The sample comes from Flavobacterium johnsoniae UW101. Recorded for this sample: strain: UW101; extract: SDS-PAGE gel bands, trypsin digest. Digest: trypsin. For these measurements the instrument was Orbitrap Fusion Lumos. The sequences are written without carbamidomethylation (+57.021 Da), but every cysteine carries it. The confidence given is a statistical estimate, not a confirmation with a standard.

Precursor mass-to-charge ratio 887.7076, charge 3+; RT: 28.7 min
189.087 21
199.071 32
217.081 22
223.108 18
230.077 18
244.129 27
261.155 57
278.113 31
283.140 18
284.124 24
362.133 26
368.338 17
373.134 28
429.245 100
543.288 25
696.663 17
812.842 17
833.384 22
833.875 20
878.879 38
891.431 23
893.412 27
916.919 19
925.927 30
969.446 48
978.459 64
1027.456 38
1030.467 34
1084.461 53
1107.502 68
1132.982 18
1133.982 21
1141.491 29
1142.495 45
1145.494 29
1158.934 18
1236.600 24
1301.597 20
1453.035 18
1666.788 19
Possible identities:
1. ESYNDDSGQDDSLKESSFNNPANK (confidence 99%)
Mods: none
Calculated mass: 2660.1110 Da
Matched intensity: 61%
Backbone bonds with an ion: 12 of 23
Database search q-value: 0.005
From protein: ATPase AAA-2 domain protein (Fjoh_2583, A5FGR7)
Organism: Flavobacterium johnsoniae
Order not fixed by the main ion series: E1-S2, G8-Q9, D10-K14, S17-N19, P21-A22, N23-K24
Peak labels:
189.087 a2
199.071 b2-H2O
217.081 b2
230.077 internal-ND
244.129 y2-NH3
261.155 y2
278.113 internal-YN
283.140 internal-NPA
362.133 b3-H2O
429.245 y4
543.288 y5
833.384 y15^2+
891.431 y8
916.919 y17-H2O^2+
925.927 y17^2+
969.446 y18^2+
978.459 y9
1084.461 y20^2+
1107.502 y10
1132.982 y21-NH3^2+
1141.491 y21^2+